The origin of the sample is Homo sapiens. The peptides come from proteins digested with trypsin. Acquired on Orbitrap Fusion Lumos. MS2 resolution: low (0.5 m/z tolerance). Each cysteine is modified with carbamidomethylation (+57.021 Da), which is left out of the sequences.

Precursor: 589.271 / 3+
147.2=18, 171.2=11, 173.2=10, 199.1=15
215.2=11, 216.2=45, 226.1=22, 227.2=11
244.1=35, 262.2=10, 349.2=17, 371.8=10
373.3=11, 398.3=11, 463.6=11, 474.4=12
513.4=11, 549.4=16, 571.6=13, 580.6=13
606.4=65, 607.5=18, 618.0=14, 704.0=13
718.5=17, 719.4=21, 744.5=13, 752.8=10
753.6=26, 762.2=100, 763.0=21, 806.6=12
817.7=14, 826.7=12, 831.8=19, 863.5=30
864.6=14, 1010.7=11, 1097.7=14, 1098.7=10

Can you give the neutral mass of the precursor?
By the relation M = (m/z − 1.00728) × 3, M is 1764.791 Da.

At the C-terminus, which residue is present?
K = lysine.

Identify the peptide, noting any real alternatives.
- NESSNHSFGSLGSLSDK, probability 99%

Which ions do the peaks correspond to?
{"147.2": "y1", "216.2": "a2", "226.1": "b2-H2O", "244.1": "b2", "262.2": "y2", "349.2": "y3", "549.4": "y5 or y11++", "606.4": "y6", "607.5": "y6 13C", "618.0": "y12++", "718.5": "y14++", "719.4": "y7", "762.2": "y15++", "806.6": "y8", "826.7": "y16++", "863.5": "y9", "864.6": "y9 13C", "1010.7": "y10", "1097.7": "y11", "1098.7": "y11 13C"}

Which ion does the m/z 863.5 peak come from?
m/z 863.5 is identified as y9, representing the last 9 residues (GSLGSLSDK), charge 1+.